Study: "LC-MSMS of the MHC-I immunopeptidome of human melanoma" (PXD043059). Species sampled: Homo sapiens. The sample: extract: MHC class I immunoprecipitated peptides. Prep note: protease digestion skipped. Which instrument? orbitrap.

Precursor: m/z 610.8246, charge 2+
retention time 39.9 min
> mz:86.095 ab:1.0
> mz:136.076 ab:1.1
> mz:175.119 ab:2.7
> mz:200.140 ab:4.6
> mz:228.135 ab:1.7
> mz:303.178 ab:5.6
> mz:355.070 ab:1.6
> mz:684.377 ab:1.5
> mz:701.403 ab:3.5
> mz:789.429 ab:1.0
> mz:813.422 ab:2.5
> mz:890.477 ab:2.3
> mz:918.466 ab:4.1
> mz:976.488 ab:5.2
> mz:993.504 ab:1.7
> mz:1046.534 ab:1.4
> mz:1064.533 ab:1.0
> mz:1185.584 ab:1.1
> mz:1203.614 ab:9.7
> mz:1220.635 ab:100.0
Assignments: 86.095 immonium L/I, 136.076 immonium Y, 175.119 y(1), 200.140 a(2), 228.135 b(2), 303.178 y(2), 684.377 y(5)-NH3, 701.403 y(5), 789.429 b(6), 813.422 y(6)-NH3, 890.477 a(7), 918.466 b(7), 976.488 y(7)-NH3, 993.504 y(7), 1046.534 b(8), 1220.635 precursor
Candidate sequences: {"NLYEIREQR": 0.99}
Modifications: none; Molecular formula: C52H85N17O17; Calculated mass: 1219.6309 Da; Mass error: +3.0 ppm; Cleavages seen: 5 of 8; Source protein: Intermembrane lipid transfer protein VPS13D (VPS13D, Q5THJ4); Protein's organism: Homo sapiens; Precursor neutral mass: 1219.635 Da; Residues the ladder does not order: N1-L2, Y3-E4, I5-R6